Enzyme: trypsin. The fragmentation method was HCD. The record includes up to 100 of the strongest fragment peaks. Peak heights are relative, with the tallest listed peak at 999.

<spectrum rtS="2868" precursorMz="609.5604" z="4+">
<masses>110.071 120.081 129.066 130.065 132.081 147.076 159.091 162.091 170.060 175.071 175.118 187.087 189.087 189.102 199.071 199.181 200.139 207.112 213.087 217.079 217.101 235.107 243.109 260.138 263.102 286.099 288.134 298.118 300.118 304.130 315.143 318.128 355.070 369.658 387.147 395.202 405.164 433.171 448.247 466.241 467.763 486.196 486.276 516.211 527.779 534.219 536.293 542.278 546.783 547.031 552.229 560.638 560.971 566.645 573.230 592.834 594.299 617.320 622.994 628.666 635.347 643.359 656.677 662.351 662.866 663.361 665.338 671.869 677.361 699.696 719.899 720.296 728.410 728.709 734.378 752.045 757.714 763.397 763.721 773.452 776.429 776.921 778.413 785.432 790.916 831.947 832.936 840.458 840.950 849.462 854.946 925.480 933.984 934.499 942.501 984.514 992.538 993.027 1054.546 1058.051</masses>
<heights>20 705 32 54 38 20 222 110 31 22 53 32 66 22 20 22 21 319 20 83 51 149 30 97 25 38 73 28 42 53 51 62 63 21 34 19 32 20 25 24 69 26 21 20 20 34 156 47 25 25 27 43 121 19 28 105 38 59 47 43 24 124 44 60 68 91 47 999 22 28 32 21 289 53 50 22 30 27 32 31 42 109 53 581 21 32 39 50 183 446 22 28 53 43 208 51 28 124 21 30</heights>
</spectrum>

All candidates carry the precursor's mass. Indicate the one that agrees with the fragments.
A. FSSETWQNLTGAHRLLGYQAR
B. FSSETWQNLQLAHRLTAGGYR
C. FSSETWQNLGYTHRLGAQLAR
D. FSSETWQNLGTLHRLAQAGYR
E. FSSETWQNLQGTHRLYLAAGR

Option: D; peptide: FSSETWQNLGTLHRLAQAGYR. In terms of matched b and y ions, the counts are 17 for A, 16 for B, 16 for C, 23 for D and 15 for E.

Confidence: near certain, 99%
Peak identities:
175.118	y1
395.202	y3
466.241	y4
594.299	y5
665.338	y6
778.413	y7
467.763	y8^2
536.293	y9^2
592.834	y10^2
643.359	y11^2
671.869	y12^2
448.247	y12^3
728.410	y13^2
785.432	y14^2
849.462	y15^2
566.645	y15^3
942.501	y16^2
628.666	y16^3
993.027	y17^2
662.351	y17^3
734.378	y19^3
235.107	b2
552.229	b5
1054.546	y9-NH3
527.779	y9-NH3^2
662.866	y12-H2O^2
663.361	y12-NH3^2
719.899	y13-NH3^2
776.429	y14-H2O^2
776.921	y14-NH3^2
840.458	y15-H2O^2
840.950	y15-NH3^2
933.984	y16-NH3^2
984.514	y17-NH3^2
304.130	b3-H2O
433.171	b4-H2O
534.219	b5-H2O
720.296	b6-H2O
207.112	a2
129.066	int AG
147.076	int SS-CO
175.071	int SS
189.087	int SE-CO
199.071	int SE-H2O
217.079	int SE
243.109	int QN
260.138	int TW-CO
288.134	int TW
300.118	int SET-H2O
315.143	int WQ
318.128	int SET
405.164	int SSET
110.071	imm H
120.081	imm F
159.091	imm W